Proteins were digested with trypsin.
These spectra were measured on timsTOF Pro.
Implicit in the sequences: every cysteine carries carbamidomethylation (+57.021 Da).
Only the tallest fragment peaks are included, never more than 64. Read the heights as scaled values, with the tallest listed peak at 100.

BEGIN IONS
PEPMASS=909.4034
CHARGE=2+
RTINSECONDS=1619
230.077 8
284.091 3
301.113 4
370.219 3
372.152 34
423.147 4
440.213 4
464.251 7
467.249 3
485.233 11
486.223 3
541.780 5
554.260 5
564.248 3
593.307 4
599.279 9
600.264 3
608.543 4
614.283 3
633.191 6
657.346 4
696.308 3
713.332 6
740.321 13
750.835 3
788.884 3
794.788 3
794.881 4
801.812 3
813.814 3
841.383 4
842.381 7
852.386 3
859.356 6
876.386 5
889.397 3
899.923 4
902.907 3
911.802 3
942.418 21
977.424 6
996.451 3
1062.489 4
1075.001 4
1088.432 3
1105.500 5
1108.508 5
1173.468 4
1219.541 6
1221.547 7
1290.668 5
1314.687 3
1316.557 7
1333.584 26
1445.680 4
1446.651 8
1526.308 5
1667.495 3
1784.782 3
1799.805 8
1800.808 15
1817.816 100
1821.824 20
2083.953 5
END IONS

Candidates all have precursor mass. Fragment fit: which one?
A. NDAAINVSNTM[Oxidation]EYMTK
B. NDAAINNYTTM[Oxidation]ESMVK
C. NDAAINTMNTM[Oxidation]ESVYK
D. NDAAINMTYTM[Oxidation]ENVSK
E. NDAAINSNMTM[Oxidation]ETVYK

B, namely NDAAINNYTTM[Oxidation]ESMVK. Counting the matched b and y ions gives 10 for A, 19 for B, 10 for C, 10 for D and 10 for E.

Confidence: 98%
Peak labels: precursor 1817.82, b4 372.15, y11 1333.58, y8 942.42, y6 740.32, b5 485.23, b6 599.28, b2 230.08, y12 1446.65, y4 464.25, y11-NH3 1316.56, y10 1219.54, b9 977.42, b8-NH3 859.36, b7 713.33, y9 1105.50, b8 876.39, b3 301.11, y5 593.31, y14 2+ 794.88, y7 841.38, y15 2+ 852.39, y13-NH3 2+ 750.84, b3-NH3 284.09, b7-NH3 696.31